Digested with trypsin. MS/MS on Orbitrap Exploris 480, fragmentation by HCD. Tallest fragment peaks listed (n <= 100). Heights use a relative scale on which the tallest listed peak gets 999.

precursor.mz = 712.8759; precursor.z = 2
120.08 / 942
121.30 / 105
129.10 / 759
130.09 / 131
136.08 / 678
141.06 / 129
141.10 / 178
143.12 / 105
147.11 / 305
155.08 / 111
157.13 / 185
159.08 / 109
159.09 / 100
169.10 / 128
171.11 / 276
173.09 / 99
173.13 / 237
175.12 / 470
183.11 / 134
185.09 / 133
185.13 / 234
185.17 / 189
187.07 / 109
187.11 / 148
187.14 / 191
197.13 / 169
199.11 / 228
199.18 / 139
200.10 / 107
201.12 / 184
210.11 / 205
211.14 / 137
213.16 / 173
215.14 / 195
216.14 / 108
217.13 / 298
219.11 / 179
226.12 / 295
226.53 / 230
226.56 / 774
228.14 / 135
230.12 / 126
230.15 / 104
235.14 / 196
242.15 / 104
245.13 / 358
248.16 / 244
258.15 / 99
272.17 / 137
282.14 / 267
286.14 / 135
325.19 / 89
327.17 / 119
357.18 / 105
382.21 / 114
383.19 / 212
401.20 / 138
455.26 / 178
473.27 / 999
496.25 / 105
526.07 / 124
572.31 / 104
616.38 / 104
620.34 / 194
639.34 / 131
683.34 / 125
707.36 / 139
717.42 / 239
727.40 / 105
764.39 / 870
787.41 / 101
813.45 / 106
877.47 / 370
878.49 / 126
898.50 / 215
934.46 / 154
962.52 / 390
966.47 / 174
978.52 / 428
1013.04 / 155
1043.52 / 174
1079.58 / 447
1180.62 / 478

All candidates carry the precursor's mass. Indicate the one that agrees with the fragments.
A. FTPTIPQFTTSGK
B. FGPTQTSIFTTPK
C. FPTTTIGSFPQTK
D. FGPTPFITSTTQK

FPTTTIGSFPQTK, labeled C.

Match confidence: confident, 99%
Fragment matches:
147.11 y1
248.16 y2
473.27 y4
620.34 y5
707.36 y6
764.39 y7
877.47 y8
978.52 y9
1079.58 y10
1180.62 y11
639.34 y12++
245.13 b2
129.10 y1-H2O
130.09 y1-NH3
230.15 y2-H2O
455.26 y4-H2O
787.41 b8-H2O
934.46 b9-H2O
217.13 a2
401.20 int(PTTT)
120.08 imm F